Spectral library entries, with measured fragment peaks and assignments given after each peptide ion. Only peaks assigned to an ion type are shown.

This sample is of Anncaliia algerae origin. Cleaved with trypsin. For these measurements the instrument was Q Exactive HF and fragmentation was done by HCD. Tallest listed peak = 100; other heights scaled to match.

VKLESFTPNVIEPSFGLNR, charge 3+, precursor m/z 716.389
120.081 60 imm(F)
175.120 16 y1
311.170 11 internal PNV
395.715 37 y7++
459.268 16 y4
606.336 17 y5
693.367 17 y6
790.420 100 y7
919.464 23 y8
920.472 26 y8 M+1
1016.534 21 b9
1032.550 15 y9
1115.610 12 b10
Confidence in the match: 98%

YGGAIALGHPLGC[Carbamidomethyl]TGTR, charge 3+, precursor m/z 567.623
110.072 27 imm(H)
136.076 100 imm(Y)
175.119 17 y1
193.097 9 a2
221.092 15 b2
278.113 20 b3
620.327 7 y12++
651.289 7 y6
861.427 48 y8
998.474 9 y9
1055.519 8 y10
Confidence in the match: 99%